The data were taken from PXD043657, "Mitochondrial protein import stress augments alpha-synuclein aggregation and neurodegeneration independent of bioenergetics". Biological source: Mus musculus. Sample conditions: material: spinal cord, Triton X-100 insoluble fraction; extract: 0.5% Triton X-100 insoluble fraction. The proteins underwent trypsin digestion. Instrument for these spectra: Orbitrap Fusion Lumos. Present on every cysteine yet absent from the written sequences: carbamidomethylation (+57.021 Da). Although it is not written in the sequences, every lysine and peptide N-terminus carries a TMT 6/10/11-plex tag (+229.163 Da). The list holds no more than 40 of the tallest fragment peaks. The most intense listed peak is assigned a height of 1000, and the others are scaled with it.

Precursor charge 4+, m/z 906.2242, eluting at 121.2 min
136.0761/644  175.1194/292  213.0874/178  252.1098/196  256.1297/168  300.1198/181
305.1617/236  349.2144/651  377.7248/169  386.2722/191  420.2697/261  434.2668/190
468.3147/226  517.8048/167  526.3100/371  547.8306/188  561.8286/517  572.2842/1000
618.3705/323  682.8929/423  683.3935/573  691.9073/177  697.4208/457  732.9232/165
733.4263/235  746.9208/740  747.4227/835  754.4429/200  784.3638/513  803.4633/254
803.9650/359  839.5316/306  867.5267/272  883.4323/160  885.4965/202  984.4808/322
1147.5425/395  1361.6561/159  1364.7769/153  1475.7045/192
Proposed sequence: RVPDGLPSALEQLYLEHNNVYTVPDSYFR 0.99
Formula: C162[13C]4H250N41[15N]O49; Precursor error: +5.8 ppm; Matched intensity: 87%; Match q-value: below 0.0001; Source protein: Fibromodulin (Fmod, P50608); Observed mass: 3620.868 Da; Order not fixed by the main ion series: V2-D4, P7-S8, Y14-V20, P24-D25, S26-F28
What each peak is:
136.0761/644(imm(Y))  175.1194/292(y1)  213.0874/178(internal PD)  252.1098/196(internal HN)  256.1297/168(internal PSA)  300.1198/181(internal PDS)
305.1617/236(y2-17)  349.2144/651(b4^2+)  377.7248/169(b5^2+)  386.2722/191(b1)  420.2697/261(unknown)  434.2668/190(b6^2+)
468.3147/226(b2-17)  517.8048/167(unknown)  526.3100/371(b8^2+)  547.8306/188(unknown)  561.8286/517(b9^2+)  572.2842/1000(y4)
618.3705/323(b10^2+)  682.8929/423(b11^2+)  683.3935/573(b11^2+ isotope)  691.9073/177(unknown)  697.4208/457(b4)  732.9232/165(unknown)
733.4263/235(unknown)  746.9208/740(b12^2+)  747.4227/835(b12^2+ isotope)  754.4429/200(b5)  784.3638/513(y6)  803.4633/254(b13^2+)
803.9650/359(b13^2+ isotope)  839.5316/306(a6)  867.5267/272(b6)  883.4323/160(y7)  885.4965/202(unknown)  984.4808/322(y8)
1147.5425/395(y9)  1361.6561/159(unknown)  1364.7769/153(b11)  1475.7045/192(unknown)